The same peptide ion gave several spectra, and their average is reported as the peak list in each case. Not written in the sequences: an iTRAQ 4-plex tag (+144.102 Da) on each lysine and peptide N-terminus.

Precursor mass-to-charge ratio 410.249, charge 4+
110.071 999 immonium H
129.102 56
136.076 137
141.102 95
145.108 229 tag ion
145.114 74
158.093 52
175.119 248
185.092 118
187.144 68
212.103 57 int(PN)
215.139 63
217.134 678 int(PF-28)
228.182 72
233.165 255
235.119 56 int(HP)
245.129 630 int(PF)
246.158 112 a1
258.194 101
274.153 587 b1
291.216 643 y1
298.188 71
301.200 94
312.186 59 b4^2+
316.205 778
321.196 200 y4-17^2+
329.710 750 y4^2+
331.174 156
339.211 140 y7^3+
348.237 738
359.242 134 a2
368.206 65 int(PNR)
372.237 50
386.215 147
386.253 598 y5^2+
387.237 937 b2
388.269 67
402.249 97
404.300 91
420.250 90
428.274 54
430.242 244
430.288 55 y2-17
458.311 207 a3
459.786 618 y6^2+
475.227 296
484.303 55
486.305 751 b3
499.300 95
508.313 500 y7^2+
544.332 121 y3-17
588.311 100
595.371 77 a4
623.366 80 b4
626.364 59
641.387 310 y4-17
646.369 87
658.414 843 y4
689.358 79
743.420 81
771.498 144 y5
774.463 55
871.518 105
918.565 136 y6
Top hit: EIVHPFIPNRK (confidence 99%)
Modified residues: only the fixed ones | Formula: C71[13C]6H124N20[15N]2O17 | Intensity explained: 68% | Bonds covered: 8 of 10 | Residues the ladder does not order: P8-R10

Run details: Species sampled: Plasmodium falciparum. Fragment ions were generated by HCD.